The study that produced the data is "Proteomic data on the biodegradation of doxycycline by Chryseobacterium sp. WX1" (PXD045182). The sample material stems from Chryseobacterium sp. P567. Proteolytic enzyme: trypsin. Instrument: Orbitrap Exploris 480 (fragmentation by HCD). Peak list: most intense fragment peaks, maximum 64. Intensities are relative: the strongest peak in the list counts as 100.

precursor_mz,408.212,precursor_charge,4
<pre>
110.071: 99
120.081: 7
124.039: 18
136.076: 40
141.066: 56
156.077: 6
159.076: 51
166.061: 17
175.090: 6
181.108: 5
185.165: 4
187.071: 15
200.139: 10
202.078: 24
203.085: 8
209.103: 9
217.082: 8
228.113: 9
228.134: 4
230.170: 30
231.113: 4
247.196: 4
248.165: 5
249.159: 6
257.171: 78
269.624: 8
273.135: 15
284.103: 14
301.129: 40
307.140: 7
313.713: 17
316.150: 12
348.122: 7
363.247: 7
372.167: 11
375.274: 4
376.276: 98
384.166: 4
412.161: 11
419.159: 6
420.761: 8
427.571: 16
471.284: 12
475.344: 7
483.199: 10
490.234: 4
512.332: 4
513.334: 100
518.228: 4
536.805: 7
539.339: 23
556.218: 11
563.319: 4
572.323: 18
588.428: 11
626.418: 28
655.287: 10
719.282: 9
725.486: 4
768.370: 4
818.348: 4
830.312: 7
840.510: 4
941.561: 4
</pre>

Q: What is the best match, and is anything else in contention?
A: GEYHAMTDVIHK(tmt) [0.99]

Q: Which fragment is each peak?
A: 110.07 is H immonium, 136.08 is Y immonium, 159.08 is a(2), 175.09 is int(AM-CO), 181.11 is int(HA-CO), 187.07 is b(2), 203.09 is int(AM), 209.10 is int(HA), 217.08 is int(TD), 230.17 is tag ion, 257.17 is y(2)++, 273.14 is int(YH-CO), 301.13 is int(YH), 313.71 is y(3)++, 316.15 is int(TDV), 348.12 is int(MTD), 363.25 is y(4)++, 372.17 is int(YHA), 376.28 is y(1), 419.16 is int(AMTD), 420.76 is y(5)++, 427.57 is y(9)+++, 471.28 is y(6)++, 513.33 is y(2), 536.81 is y(7)++, 563.32 is y(8)-H2O++, 572.32 is y(8)++, 626.42 is y(3), 725.49 is y(4), 840.51 is y(5), 941.56 is y(6)

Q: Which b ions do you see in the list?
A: b2.